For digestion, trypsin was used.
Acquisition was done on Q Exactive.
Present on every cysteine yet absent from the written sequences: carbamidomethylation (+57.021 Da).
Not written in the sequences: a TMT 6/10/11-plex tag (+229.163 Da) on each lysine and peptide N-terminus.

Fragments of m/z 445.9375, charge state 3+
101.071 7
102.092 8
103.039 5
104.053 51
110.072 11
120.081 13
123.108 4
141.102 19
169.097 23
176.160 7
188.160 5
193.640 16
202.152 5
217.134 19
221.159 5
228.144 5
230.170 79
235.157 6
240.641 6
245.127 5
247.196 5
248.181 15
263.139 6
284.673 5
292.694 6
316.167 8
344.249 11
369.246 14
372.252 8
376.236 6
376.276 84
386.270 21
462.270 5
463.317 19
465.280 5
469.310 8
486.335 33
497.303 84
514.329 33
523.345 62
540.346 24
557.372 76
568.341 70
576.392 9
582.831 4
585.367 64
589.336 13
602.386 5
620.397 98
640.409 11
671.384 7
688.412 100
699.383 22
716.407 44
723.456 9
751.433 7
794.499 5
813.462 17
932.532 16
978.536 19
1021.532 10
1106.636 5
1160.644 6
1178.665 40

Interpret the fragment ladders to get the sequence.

With a charge of 3+, the precursor at m/z 445.9375 amounts to 1334.791 Da as a neutral molecule.

y ladder (C-terminus first), start = water + proton (19.018):
y1 376.276: +357.258 = K(+229.16)
y2 523.345: +147.069 = F
y3 620.397: +97.052 = P
y4 751.433: +131.036 = M
What is left from the last y ion to MH+: 584.36 = a gap of unknown composition

The b ladder begins at 1.007 (a proton) and is read from the N-terminus:
b1 386.270: +385.263 = R with the terminal +229.16
b2 514.329: +128.059 = Q
b3 585.367: +71.038 = A
b4 716.407: +131.040 = M
b5 813.462: +97.055 = P
MH+ minus water minus the last b ion: 504.33 = a gap (could be F + K(+229.16), in either order)

Sequence matched: RQAMPFK (theoretical mass 1334.790 Da).

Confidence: very strong, 99%
Peak assignments: 376.276 is y1+, 523.345 is y2+, 620.397 is y3+, 751.433 is y4+, 386.270 is b1+, 193.640 is b1++, 514.329 is b2+, 585.367 is b3+, 716.407 is b4+, 813.462 is b5+, 602.386 is y3-H2O+, 497.303 is b2-NH3+, 568.341 is b3-NH3+, 284.673 is b3-NH3++, 699.383 is b4-NH3+, 486.335 is a2+, 557.372 is a3+, 688.412 is a4+, 217.134 is internal PF-CO, 245.127 is internal PF, 101.071 is Q immonium, 104.053 is M immonium, 120.081 is F immonium, 230.170 is whole tag